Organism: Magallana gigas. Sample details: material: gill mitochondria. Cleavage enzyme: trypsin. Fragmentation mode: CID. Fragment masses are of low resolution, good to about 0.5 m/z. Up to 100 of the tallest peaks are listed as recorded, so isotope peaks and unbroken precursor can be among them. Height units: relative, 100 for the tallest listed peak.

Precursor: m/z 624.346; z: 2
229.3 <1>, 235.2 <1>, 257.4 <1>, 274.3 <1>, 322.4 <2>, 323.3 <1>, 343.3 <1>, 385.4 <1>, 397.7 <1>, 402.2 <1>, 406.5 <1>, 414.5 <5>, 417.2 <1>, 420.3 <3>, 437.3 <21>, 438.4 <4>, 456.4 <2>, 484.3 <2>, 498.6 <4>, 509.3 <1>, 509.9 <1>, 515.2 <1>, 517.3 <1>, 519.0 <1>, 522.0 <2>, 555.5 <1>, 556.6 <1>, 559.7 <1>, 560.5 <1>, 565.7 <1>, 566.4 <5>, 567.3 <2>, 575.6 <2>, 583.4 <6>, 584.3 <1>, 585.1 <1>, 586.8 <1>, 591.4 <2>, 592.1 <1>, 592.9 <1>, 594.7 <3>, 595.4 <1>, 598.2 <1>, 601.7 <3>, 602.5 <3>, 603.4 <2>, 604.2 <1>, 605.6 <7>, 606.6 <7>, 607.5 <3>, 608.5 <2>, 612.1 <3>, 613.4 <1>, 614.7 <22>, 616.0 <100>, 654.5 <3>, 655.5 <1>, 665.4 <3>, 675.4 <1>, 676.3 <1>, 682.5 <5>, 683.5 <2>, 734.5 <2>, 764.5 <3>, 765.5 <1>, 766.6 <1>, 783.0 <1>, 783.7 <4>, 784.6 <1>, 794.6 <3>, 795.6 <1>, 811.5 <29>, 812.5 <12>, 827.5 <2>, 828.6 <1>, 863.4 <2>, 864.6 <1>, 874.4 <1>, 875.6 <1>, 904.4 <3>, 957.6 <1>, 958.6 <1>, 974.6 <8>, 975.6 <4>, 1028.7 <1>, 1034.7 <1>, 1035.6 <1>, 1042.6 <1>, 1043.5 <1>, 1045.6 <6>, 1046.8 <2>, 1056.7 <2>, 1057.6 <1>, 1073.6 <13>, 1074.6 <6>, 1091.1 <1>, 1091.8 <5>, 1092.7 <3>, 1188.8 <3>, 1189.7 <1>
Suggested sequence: RGGNVVVEYVR
How sure: confident
Mods: none
Chemical formula: C54H90N18O16
Theoretical neutral mass: 1246.6782 Da
Share of listed intensity explained: 35%
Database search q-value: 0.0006
Measured neutral mass: 1246.677 Da
Matched peaks:
437.3: y3 +YVR
764.5: y6 +VVE
863.4: y7 +V
1091.8: y10 +GGN
484.3: b5
583.4: b6 +V
682.5: b7 +V
811.5: b8 +E
974.6: b9 +Y
1073.6: b10 +V
420.3: y3-NH3
794.6: b8-NH3
654.5: a7
1045.6: a10
438.4: y3 M+1
584.3: b6 M+1
683.5: b7 M+1
765.5: y6 M+1
795.6: b8-NH3 M+1
812.5: b8 M+1
864.6: y7 M+1
975.6: b9 M+1
1092.7: y10 M+1